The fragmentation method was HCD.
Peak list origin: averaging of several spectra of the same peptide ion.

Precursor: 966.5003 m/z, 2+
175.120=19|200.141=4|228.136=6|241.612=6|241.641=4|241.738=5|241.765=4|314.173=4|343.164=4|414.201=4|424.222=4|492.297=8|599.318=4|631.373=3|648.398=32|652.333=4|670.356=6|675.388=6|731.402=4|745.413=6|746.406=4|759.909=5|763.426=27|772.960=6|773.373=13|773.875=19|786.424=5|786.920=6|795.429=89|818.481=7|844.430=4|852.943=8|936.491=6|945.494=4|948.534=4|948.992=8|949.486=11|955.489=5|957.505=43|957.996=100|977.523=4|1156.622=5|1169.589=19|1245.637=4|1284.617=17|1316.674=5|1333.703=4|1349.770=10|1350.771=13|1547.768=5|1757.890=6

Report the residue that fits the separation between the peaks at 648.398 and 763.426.
The interval measures 115.028 and matches aspartate (D), residue mass 115.027.

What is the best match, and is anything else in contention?
NLDAGKAGVEVDDRGFIR
ID confidence: 0.99

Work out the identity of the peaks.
{"y1+": 175.120, "y4+": 492.297, "y5+": 648.398, "y6+": 763.426, "y8+": 977.523, "y12+": 1333.703, "y13++": 731.402, "y14++": 759.909, "y15++": 795.429, "y16++": 852.943, "b2+": 228.136, "b3+": 343.164, "b4+": 414.201, "b6+": 599.318, "b7+": 670.356, "b10+": 955.489, "b12+": 1169.589, "b13+": 1284.617, "b17+": 1757.890, "y5-NH3+": 631.373, "y6-H2O+": 745.413, "y6-NH3+": 746.406, "y11-NH3+": 1245.637, "y12-NH3+": 1316.674, "y15-H2O++": 786.424, "y15-NH3++": 786.920, "y16-NH3++": 844.430, "a2+": 200.141, "p-H2O++": 957.505, "p-NH3++": 957.996}

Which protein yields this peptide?
Dihydrolipoyl dehydrogenase (lpdA, P0A9P0), residues 279 to 296.